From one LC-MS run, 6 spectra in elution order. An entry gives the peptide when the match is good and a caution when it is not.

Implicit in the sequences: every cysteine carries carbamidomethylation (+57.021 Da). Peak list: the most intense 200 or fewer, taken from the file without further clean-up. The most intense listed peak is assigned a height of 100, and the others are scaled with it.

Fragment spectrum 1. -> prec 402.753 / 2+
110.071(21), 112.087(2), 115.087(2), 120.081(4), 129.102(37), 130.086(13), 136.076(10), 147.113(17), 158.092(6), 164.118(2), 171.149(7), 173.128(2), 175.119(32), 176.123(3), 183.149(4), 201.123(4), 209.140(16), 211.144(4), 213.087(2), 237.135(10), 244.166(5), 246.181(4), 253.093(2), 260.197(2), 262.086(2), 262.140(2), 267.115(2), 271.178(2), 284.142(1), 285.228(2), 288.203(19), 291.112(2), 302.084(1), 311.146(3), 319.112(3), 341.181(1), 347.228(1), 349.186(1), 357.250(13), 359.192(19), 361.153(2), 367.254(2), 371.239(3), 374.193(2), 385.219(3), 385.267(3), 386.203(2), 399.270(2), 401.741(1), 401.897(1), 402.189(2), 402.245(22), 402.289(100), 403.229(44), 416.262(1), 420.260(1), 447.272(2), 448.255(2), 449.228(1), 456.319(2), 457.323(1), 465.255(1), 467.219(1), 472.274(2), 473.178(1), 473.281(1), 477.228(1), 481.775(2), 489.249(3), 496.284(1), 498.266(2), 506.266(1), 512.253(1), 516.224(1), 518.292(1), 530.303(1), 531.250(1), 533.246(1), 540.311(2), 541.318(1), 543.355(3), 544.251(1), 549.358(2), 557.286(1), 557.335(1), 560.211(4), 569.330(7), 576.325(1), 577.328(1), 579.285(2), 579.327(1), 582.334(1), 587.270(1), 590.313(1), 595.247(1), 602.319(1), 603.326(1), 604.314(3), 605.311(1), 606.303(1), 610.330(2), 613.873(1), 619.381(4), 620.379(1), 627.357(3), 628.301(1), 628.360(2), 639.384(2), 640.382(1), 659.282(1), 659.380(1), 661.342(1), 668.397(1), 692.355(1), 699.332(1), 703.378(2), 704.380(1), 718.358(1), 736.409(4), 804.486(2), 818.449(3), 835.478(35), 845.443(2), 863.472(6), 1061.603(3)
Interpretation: GKYVPIK - 60%; or other - 40%
Fragment matches:
ion	m/z
y(1)	147.113
y(2)	260.197
y(3)	357.250
y(4)	456.319
y(5)	619.381
b(3)	349.186
b(4)	448.255
y(1)-H2O	129.102
y(1)-NH3	130.086
a(4)	420.260
Y immonium	136.076
y(4) M+1	457.323
y(5) M+1	620.379

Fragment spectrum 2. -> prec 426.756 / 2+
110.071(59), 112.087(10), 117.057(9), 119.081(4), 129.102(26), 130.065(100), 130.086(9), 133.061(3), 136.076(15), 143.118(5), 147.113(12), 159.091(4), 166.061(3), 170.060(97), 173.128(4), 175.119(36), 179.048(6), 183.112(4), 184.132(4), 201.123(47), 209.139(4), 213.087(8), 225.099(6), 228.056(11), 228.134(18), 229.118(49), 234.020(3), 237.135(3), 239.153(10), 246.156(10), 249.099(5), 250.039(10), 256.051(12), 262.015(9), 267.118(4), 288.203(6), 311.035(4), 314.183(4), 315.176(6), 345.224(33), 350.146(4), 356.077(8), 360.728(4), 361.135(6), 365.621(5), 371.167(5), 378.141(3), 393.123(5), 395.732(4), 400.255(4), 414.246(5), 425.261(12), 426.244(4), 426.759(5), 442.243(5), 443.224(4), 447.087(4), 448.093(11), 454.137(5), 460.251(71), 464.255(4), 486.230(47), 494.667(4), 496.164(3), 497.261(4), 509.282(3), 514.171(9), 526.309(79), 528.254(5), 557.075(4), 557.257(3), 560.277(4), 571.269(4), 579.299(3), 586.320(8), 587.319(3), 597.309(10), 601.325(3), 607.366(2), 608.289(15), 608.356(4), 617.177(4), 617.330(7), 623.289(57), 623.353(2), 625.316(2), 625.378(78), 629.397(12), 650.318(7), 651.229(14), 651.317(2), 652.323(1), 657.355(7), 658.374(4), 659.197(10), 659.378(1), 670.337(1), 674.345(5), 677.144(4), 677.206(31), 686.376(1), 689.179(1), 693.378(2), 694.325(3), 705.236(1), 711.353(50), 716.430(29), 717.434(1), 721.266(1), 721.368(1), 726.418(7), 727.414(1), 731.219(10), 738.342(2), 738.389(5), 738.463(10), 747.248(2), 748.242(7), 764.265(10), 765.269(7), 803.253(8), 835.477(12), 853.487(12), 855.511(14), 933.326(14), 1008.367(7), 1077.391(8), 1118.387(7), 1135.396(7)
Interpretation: GGIVTHLR - 60%; or other - 40%
Fragment matches:
ion	m/z
y(1)	175.119
y(2)	288.203
y(4)	526.309
y(5)	625.378
y(6)	738.463
b(3)	228.134
y(4)-NH3	509.282
y(5)-H2O	607.366
y(5)-NH3	608.356
y(6)-H2O++	360.728
precursor++	426.759
H immonium	110.071
R-NH3 immonium	112.087

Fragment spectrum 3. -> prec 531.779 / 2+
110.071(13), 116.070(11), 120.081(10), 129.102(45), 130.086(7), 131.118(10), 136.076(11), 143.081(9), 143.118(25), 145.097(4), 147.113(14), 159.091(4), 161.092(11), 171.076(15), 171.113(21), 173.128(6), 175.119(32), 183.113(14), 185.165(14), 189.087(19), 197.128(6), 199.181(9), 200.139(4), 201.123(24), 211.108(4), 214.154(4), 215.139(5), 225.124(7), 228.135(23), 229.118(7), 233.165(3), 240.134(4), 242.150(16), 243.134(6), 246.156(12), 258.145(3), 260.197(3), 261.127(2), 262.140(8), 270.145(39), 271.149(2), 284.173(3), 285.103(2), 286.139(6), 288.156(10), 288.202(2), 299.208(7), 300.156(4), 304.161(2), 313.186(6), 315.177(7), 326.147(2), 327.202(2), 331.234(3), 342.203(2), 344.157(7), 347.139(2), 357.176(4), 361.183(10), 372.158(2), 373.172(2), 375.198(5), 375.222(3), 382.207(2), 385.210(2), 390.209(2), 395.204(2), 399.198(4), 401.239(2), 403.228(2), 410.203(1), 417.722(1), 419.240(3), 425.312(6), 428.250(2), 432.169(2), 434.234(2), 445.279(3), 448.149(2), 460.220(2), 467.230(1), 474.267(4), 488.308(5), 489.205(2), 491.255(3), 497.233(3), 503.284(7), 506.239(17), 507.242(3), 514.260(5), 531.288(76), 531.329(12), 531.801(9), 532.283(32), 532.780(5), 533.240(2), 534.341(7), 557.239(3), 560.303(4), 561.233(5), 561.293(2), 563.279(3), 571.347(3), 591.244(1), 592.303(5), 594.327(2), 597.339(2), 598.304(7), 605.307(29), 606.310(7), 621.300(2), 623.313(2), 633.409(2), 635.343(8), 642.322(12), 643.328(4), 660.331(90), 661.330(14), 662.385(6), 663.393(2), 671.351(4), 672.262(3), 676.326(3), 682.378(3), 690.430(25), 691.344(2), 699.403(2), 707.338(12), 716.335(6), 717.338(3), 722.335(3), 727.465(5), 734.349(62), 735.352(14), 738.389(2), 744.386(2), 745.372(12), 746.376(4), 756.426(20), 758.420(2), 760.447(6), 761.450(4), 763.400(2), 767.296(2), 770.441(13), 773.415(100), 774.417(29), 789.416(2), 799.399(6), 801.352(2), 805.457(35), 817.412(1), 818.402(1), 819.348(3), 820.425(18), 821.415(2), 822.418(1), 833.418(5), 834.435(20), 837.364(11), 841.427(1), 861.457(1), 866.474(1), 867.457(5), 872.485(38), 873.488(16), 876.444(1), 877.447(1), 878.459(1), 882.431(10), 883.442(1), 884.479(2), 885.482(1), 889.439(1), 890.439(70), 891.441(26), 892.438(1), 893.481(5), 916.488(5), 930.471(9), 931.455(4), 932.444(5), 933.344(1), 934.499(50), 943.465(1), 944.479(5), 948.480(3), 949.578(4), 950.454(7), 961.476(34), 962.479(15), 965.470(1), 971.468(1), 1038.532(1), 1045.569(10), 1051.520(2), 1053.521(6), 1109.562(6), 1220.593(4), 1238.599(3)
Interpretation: EVAQM(+15.99)LLDK - 80%; or other - 20%
Fragment matches:
ion	m/z
y(1)	147.113
y(2)	262.140
y(3)	375.222
y(4)	488.308
y(5)	635.343
y(6)	763.400
y(6)++	382.207
y(7)	834.435
y(7)++	417.722
b(2)	229.118
b(3)	300.156
y(1)-H2O	129.102
y(1)-NH3	130.086
y(5)-CH4SO	571.347
y(6)-CH4SO	699.403
y(7)-CH4SO	770.441
y(7)-NH3	817.412
y(8)-NH3	916.488
b(2)-H2O	211.108
b(4)-H2O	410.203
b(5)-H2O	557.239
a(2)	201.123
Likely co-fragmented peptide: KEDGVFIVR (2+, m/z 531.80): y(1) 175.119, b(2) 258.145, b(3) 373.172, y(4) 534.341, y(5) 633.409, b(6) 676.326, y(6) 690.430, b(7) 789.416, y(7) 805.457, y(8) 934.499

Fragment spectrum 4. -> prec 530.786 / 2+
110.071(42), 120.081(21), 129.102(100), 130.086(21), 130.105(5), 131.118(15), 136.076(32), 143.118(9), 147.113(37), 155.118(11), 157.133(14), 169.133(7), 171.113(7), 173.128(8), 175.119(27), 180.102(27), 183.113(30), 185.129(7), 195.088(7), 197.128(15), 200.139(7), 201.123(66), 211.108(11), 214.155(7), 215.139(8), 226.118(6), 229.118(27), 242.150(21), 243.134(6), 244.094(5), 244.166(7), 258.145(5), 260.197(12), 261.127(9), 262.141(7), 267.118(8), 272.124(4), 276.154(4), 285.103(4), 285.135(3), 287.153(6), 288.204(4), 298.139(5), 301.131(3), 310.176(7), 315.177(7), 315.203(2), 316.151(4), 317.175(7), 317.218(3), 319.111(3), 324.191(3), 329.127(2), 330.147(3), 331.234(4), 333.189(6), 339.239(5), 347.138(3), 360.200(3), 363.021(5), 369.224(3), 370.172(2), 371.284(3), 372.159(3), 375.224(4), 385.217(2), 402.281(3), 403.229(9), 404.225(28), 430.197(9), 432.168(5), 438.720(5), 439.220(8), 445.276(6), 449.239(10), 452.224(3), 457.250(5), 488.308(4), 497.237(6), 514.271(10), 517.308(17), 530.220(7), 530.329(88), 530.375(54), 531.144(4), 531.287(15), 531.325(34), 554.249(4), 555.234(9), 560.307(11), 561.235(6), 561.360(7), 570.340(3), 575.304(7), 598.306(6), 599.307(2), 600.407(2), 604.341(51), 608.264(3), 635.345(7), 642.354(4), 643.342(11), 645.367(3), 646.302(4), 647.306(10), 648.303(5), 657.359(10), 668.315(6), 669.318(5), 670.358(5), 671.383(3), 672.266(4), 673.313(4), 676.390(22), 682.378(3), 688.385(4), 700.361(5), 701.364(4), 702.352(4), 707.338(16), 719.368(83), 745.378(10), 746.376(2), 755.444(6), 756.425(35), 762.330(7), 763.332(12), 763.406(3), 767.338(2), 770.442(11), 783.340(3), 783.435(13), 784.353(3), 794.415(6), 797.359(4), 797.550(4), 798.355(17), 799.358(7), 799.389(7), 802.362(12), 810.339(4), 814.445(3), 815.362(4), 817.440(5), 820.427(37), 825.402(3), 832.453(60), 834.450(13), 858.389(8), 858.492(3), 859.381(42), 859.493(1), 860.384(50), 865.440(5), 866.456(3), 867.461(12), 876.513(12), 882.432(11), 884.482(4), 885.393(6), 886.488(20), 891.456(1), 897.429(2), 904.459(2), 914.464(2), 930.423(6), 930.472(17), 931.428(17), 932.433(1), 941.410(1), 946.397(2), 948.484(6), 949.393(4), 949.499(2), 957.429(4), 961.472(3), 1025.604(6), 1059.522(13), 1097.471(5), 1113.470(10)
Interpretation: EVIDSIASAR - 99%
Fragment matches:
ion	m/z
y(1)	175.119
y(3)	333.189
y(4)	404.225
y(5)	517.308
y(6)	604.341
y(7)	719.368
y(8)	832.453
b(2)	229.118
y(3)-H2O	315.177
y(8)-H2O	814.445
b(2)-H2O	211.108
b(3)-H2O	324.191
b(4)-H2O	439.220
a(2)	201.123
int. IDS-H2O	298.139
int. IDS	316.151

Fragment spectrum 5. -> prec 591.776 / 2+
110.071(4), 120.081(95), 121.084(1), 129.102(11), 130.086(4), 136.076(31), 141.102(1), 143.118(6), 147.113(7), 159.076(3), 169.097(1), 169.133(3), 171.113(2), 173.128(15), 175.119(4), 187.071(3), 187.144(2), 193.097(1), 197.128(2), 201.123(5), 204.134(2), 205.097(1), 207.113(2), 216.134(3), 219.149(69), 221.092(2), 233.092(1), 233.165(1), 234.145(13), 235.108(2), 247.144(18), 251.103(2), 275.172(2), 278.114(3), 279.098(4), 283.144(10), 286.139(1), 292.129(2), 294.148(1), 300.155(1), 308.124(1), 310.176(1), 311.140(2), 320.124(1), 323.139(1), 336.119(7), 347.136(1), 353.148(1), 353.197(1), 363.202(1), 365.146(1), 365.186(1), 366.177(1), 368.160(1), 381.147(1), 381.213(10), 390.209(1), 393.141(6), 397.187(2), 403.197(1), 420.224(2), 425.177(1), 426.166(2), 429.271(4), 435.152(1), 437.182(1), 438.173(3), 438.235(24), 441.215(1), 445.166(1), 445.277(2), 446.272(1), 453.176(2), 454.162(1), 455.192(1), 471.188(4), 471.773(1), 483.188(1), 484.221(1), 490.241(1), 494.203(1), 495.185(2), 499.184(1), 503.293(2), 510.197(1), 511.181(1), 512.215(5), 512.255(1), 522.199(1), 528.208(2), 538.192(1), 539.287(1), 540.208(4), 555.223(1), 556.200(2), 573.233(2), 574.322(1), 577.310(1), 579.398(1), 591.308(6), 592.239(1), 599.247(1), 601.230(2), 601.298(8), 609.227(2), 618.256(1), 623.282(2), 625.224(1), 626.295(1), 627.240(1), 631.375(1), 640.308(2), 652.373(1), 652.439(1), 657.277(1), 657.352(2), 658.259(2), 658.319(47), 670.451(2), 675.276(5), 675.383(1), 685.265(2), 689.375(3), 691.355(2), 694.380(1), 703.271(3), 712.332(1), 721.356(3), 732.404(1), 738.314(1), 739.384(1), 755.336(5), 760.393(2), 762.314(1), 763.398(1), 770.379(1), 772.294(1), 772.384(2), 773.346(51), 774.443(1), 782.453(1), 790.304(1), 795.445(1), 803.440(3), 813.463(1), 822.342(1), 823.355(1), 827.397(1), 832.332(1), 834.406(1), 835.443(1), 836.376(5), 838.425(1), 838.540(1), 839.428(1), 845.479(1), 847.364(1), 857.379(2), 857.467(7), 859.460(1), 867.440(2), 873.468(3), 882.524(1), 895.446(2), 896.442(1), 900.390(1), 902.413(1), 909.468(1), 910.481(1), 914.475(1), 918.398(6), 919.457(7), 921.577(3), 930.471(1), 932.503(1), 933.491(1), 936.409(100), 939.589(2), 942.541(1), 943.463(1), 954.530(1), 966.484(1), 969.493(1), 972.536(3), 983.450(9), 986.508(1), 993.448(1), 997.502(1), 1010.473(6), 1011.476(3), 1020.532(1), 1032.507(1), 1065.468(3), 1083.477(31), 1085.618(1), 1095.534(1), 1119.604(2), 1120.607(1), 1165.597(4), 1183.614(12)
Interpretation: VFYDGYGFSK - 99%
Fragment matches:
ion	m/z
y(1)	147.113
y(2)	234.145
y(3)	381.213
y(4)	438.235
y(5)	601.298
y(6)	658.319
y(7)	773.346
y(8)	936.409
y(9)	1083.477
b(2)	247.144
y(1)-H2O	129.102
y(1)-NH3	130.086
y(2)-H2O	216.134
y(3)-H2O	363.202
y(4)-H2O	420.224
y(6)-H2O	640.308
y(7)-H2O	755.336
y(8)-H2O	918.398
y(9)-H2O	1065.468
a(2)	219.149
int. GY-CO	193.097
int. GF	205.097
int. FS-CO	207.113
int. GY	221.092
int. FS	235.108
int. YD-CO	251.103
int. GYG	278.114
int. YD	279.098
int. FY-CO	283.144
int. GFS	292.129
int. FY	311.140
int. YDG	336.119
int. YGF	368.160
int. DGYG	393.141
int. FYD	426.166
int. YGFS	455.192
int. FYDG	483.188
int. YDGY	499.184
F immonium	120.081
Y immonium	136.076
F immonium M+1	121.084

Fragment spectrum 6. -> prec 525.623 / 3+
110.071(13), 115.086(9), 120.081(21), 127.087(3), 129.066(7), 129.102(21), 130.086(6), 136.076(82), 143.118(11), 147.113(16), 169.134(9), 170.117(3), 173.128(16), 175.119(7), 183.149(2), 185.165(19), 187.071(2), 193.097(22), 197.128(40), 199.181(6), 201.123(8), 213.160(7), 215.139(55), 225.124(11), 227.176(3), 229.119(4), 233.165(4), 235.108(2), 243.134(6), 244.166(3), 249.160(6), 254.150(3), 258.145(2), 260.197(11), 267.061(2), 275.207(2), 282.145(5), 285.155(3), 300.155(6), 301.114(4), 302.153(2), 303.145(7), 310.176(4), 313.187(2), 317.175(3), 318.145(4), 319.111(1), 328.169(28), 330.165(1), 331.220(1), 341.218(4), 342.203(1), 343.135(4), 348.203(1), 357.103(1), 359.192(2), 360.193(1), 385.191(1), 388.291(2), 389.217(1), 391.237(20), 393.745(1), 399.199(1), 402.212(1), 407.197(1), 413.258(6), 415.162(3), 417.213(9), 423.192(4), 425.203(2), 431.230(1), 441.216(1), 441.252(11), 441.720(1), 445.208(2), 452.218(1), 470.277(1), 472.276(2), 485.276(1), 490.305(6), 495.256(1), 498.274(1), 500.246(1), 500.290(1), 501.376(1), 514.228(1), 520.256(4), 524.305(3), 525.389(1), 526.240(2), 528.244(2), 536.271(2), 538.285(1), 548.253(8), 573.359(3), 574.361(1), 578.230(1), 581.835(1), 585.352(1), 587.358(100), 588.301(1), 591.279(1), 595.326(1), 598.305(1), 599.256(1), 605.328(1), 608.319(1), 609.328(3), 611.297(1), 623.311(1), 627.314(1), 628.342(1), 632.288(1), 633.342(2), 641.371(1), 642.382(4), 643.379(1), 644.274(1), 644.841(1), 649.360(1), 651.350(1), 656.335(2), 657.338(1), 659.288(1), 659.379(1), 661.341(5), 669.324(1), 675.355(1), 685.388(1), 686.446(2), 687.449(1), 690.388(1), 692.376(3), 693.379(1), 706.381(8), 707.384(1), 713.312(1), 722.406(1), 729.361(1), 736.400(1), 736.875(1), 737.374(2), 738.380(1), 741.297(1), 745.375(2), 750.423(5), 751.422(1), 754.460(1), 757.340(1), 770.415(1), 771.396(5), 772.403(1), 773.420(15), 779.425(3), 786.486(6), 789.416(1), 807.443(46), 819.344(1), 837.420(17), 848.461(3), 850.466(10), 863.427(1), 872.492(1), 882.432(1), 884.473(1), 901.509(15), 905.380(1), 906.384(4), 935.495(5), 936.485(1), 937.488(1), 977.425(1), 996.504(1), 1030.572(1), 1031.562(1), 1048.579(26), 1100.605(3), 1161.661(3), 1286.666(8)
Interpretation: NGEIIFDGNNLLKK - 90%
Fragment matches:
ion	m/z
y(1)	147.113
y(2)	275.207
y(3)	388.291
y(4)	501.376
y(7)	786.486
y(7)++	393.745
y(8)	901.509
y(9)	1048.579
y(10)	1161.661
b(3)	301.114
y(1)-H2O	129.102
y(1)-NH3	130.086
y(9)-H2O	1030.572
b(6)-H2O	656.335
F immonium	120.081
b(6)-H2O M+1	657.338

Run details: The peptides result from digestion with trypsin. Instrument of acquisition: Orbitrap Exploris 480.